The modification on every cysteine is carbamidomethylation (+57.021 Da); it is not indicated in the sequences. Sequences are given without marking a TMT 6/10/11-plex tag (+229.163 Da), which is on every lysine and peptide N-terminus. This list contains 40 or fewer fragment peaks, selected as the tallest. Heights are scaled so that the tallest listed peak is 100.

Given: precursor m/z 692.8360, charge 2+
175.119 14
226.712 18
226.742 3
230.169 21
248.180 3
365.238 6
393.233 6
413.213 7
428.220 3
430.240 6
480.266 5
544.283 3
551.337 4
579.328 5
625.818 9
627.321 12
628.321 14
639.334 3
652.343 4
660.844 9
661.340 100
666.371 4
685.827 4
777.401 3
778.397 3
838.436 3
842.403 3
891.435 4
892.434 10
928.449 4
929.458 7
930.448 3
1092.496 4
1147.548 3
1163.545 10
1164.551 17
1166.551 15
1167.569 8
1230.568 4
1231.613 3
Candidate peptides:
1) YSVDM(+15.99)NPGTR, probability 0.99
Chemical formula: C55[13C]4H94N15[15N]O20S
Calculated monoisotopic mass: 1383.6656 Da
Explained intensity: 31%
Bonds covered: 6 of 9
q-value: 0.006
Neutral mass: 1383.657 Da
Order not fixed by the main ion series: D4-M5, P7-T9
Annotated peaks: y1 at 175.12 | y4 at 430.24 | y5 at 544.28 | b1 at 393.23 | b2 at 480.27 | b3 at 579.33 | y4-NH3 at 413.21 | y6-CH4SO at 627.32 | y9-CH4SO at 928.45 | b5-CH4SO at 777.40 | b6-CH4SO at 891.44 | b8-NH3 at 1092.50 | a1 at 365.24 | a3 at 551.34 | p-CH4SO++ at 660.84 | whole tag at 230.17

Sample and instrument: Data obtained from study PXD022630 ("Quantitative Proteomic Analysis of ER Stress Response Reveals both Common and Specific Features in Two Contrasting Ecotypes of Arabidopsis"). Species: Arabidopsis thaliana. The sample: material: whole seedlings. For digestion, trypsin was used. Fragmentation was carried out by HCD, with Q Exactive as the instrument.